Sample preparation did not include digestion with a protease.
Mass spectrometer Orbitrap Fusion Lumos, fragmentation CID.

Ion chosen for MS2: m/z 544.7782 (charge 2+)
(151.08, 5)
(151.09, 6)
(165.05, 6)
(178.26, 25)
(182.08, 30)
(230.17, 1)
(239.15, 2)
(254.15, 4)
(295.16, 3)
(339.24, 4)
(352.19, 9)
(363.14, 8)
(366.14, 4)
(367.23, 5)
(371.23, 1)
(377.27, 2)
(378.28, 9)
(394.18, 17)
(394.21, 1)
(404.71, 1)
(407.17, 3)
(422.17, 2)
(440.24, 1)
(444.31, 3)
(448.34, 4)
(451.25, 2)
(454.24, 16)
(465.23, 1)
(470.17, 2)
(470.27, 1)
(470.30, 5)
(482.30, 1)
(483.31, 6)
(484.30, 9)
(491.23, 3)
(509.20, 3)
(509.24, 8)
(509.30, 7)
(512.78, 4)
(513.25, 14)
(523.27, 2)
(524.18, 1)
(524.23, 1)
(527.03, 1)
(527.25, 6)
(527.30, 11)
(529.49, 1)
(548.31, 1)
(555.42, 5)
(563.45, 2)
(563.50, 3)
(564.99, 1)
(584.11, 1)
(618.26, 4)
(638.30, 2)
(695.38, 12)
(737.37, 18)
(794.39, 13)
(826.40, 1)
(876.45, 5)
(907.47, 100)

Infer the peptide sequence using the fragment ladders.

Precursor record: m/z 544.7782 | charge 2+ | neutral mass 1087.542 Da.

From a start of water plus a proton (19.018), the y ions read from the C-terminal end:
y1 182.08: +163.06 = Y
y2 295.16: +113.08 = L/I
y3 352.19: +57.03 = G
y4 451.25: +99.06 = V
y5 548.31: +97.06 = P
y6 695.38: +147.07 = F
Final y -> MH+: 393.17 = a gap (residues unknown)

b ladder, read from the N-terminal end, beginning with a proton (1.007):
b ion 394.18: +393.17 = a gap (residues unknown)
b ion 638.30: +244.12 = possibly F + P, or L/I + M
b ion 737.37: +99.07 = V
b ion 794.39: +57.02 = G
b ion 907.47: +113.08 = L/I
Beyond the last b ion, up to the whole peptide (MH+, less water): 163.07 = Y

What the steps support is <393.17>FPVGLY; they leave the rest open. Any L could be I.

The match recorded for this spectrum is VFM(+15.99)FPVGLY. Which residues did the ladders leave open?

Gap 393.17 -> VFM(+15.99) (393.172)
Its calculated mass is 1087.541 Da, and the precursor gives 1087.542.

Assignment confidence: secure
What each peak is:
ion	m/z
y1	182.08
internal PVG	254.15
y2	295.16
y3	352.19
internal PVGL	367.23
b3	394.18
y4	451.25
prec-CH4SO++	512.78
y5	548.31
b5	638.30
y6	695.38
b6	737.37
b7	794.39
b8	907.47